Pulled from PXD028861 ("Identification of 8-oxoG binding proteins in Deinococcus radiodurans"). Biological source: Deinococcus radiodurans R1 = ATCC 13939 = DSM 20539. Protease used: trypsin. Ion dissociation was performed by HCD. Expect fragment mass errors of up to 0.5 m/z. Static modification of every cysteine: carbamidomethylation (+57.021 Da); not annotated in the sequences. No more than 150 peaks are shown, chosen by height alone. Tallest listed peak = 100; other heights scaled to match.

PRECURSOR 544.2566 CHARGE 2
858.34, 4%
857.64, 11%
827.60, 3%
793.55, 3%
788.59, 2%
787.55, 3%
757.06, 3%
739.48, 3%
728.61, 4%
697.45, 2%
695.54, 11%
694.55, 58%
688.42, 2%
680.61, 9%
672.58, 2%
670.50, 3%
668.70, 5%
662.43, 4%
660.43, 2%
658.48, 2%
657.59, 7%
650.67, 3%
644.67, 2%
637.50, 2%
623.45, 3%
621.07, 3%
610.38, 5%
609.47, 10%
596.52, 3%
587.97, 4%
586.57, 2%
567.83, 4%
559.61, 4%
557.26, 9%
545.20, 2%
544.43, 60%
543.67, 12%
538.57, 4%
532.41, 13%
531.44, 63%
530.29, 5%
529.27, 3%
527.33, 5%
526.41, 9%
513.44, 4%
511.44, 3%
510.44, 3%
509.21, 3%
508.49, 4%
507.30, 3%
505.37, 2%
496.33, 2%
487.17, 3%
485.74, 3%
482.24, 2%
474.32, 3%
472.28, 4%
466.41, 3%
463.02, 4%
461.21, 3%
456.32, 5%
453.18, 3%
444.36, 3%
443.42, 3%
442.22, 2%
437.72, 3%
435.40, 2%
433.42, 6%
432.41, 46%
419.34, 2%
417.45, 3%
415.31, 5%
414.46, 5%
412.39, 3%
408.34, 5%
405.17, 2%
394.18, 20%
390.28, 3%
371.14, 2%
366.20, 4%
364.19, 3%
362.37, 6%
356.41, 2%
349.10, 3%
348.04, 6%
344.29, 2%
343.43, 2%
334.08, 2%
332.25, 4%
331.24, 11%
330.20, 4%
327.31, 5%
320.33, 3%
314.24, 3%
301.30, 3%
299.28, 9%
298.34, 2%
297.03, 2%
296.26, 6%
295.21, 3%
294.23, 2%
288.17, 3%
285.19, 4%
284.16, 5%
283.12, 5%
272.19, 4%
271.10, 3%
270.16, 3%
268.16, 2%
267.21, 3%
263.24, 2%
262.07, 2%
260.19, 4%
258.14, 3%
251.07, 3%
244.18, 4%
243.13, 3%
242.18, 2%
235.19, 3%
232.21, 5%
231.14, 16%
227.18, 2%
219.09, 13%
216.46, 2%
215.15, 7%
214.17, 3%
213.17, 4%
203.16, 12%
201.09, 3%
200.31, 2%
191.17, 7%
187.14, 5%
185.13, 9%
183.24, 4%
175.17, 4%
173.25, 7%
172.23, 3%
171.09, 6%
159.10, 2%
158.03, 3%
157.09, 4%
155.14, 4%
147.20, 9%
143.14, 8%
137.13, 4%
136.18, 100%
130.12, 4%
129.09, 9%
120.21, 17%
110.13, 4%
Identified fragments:
* 175.17 = y1 +R
* 331.24 = y3 +VG
* 432.41 = y4 +T
* 531.44 = y5 +V
* 694.55 = y6 +Y
* 857.64 = y7 +Y
* 231.14 = b2 +DD
* 394.18 = b3 +Y
* 557.26 = b4 +Y
* 513.44 = y5-H2O
* 213.17 = b2-H2O
* 203.16 = a2
* 366.20 = a3
* 136.18 = imm. Y
* 433.42 = y4 isotope
* 532.41 = y5 isotope
* 695.54 = y6 isotope
Candidate: DDYYVTVGR
ID confidence: very high
Monoisotopic mass: 1086.4982 Da
Error: +0.4 ppm
Share of listed intensity explained: 40%
Bonds covered: 6 of 8
Precursor neutral mass: 1086.499 Da